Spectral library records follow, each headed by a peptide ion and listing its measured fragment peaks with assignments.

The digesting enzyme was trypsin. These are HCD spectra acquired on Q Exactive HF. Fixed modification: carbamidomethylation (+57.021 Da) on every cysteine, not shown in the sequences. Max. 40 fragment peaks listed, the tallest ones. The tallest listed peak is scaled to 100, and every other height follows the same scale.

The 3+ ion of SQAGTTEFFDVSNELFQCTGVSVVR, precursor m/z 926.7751
216.10:22.4 b(2)
274.19:16.9 y(2)
276.13:9.0 int(FQ)
287.13:10.3 b(3)
331.12:15.4 int(SNE)
373.26:9.4 y(3)
415.22:13.1
444.20:7.7
460.28:54.9 y(4)
559.35:10.0 y(5)
616.38:44.4 y(6)
657.28:11.0 b(7)-H2O
675.29:10.8 b(7)
717.42:47.2 y(7)
757.32:13.9
804.35:8.6 b(8)-H2O
822.37:14.9 b(8)
877.45:91.4 y(8)
879.45:8.9
951.41:8.8 b(9)-H2O
969.42:8.8 b(9)
988.49:15.6 y(9)-NH3
1005.51:81.2 y(9)
1066.43:6.7 b(10)-H2O
1084.46:17.1 b(10)
1085.44:9.8
1117.53:6.5
1135.54:7.0 y(10)-NH3
1152.58:100.0 y(10)
1165.50:12.5 b(11)-H2O
1183.51:12.9 b(11)
1265.65:29.5 y(11)
1267.64:6.6
1298.55:6.8
1394.69:7.4 y(12)
1508.74:6.5 y(13)
1513.64:14.9 b(14)
1595.75:10.6
1596.78:9.3
1608.72:9.0 b(15)-H2O
Assignment confidence: firm, 99%

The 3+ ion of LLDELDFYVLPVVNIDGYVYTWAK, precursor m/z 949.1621
197.13:25.9 int(PV)
200.14:11.1 y(2)-H2O
214.12:8.1 int(VN)
296.20:16.1 int(PVV)
303.88:11.3
358.16:10.2 int(LDE)
404.23:15.8 y(3)
410.24:18.9 int(PVVN)
471.24:12.1 b(4)
505.27:17.1 y(4)
523.32:14.6 int(PVVNI)
638.33:13.9
668.33:22.8 y(5)
751.41:8.1
767.39:21.6 y(6)
812.92:15.3 y(14)++
813.42:23.5 y(14)++ isotope
846.42:16.2 b(7)
869.95:10.1
896.39:17.5
930.45:12.5 y(7)
946.46:8.6
964.46:8.4
987.48:35.9 y(8)
995.47:23.4
1009.48:24.5 b(8)
1017.03:9.4
1102.52:100.0 y(9)
1108.55:46.9 b(9)
1109.54:21.6
1215.58:20.3 y(10)
1221.64:25.0 b(10)
1222.62:14.3
1329.64:41.6 y(11)
1331.63:12.2
1428.70:16.7 y(12)
1429.70:21.5 y(12) isotope
1607.78:9.2 y(14)-NH3
1624.82:29.7 y(14)
1626.85:10.7
Assignment confidence: firm, 99%

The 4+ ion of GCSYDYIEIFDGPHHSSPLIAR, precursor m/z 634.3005
175.12:10.3 y(1)
190.06:8.7 a(2)
201.03:15.2
214.08:9.3
215.14:8.4 int(IE-CO)
218.06:20.3 b(2)
223.11:30.3 int(SY-CO)
243.13:9.0 int(IE)
246.15:7.5 y(2)
251.10:21.6 int(SY)
279.10:11.8 int(YD)
366.13:26.5 int(SYD)
509.28:12.7 y(9)++
529.19:8.5 int(SYDY)
557.81:6.9 y(10)++
569.38:19.8 y(5)
570.37:7.4
577.31:6.8 y(11)-H2O++
583.18:9.0 b(5)
586.32:75.9 y(11)++
643.83:45.5 y(12)++
656.41:11.3 y(6)
708.36:9.9 y(13)-H2O++
717.37:100.0 y(13)++
728.23:8.4 b(6)-H2O
743.44:40.2 y(7)
746.25:17.6 b(6)
747.40:6.6
747.90:7.7
773.91:68.8 y(14)++
829.42:31.5 y(15)-H2O++
838.43:87.3 y(15)++
859.32:7.9 b(7)
880.50:45.0 y(8)
894.97:32.2 y(16)++
976.51:12.0 y(17)++
988.37:11.9 b(8)
1017.55:7.3 y(9)
1034.02:16.4 y(18)++
1171.63:14.2 y(11)
Assignment confidence: firm, 99%

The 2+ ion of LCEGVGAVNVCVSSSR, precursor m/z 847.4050
126.17:3.4
131.12:8.1
175.12:2.0 y(1)
198.02:2.2
246.13:4.2 a(2)
253.37:2.0
257.09:3.5
274.12:19.5 b(2)
290.08:4.7 int(CE)
312.15:4.0
347.10:7.5 int(CEG)
349.18:2.8 y(3)
396.19:2.6
402.40:2.2
403.16:7.3 b(3)
418.18:5.1
436.21:12.3 y(4)
446.17:7.6 int(CEGV)
460.18:9.8 b(4)
468.24:2.4
531.26:11.5 y(10)-NH3++
535.28:4.4 y(5)
559.25:5.7 b(5)
560.25:2.5
687.31:4.0 b(7)
695.31:20.0 y(6)
713.79:2.2
794.38:8.2 y(7)
908.42:37.5 y(8)
1007.49:29.6 y(9)
1078.53:18.1 y(10)
1079.52:5.7
1135.55:100.0 y(11)
1135.82:2.3
1234.61:7.5 y(12)
1291.64:25.0 y(13)
1292.63:11.2
1402.67:3.3 y(14)-H2O
1403.63:2.6
1420.68:22.4 y(14)
Assignment confidence: firm, 99%

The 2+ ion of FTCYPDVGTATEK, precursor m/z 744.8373
120.08:12.4 immonium F
133.04:18.1 immonium C(cam)
136.08:4.4 immonium Y
176.11:9.0
201.09:6.6
221.13:14.6 a(2)
249.12:10.2 b(2)
262.09:5.6 int(TC)
296.11:19.0 int(CY-CO)
300.13:9.3
318.14:5.0
324.10:6.5 int(CY)
391.14:28.5 b(3)-H2O
408.19:4.4
409.15:10.1 b(3)
448.24:5.9 y(4)
453.21:6.6
459.23:7.5 y(9)++
514.27:7.7
606.31:11.5 y(6)
672.34:8.7
673.34:10.3
681.87:13.0
682.36:4.6
705.38:12.7 y(7)
771.40:7.0
778.32:5.4
820.39:5.5
842.45:6.2
843.44:8.1
899.44:6.5 y(9)-H2O
917.45:100.0 y(9)
941.39:9.4
1080.52:24.4 y(10)
1082.57:5.0
1088.45:4.5
1139.60:8.7
1175.49:7.8
1240.56:13.7
1241.55:6.3
Assignment confidence: firm, 99%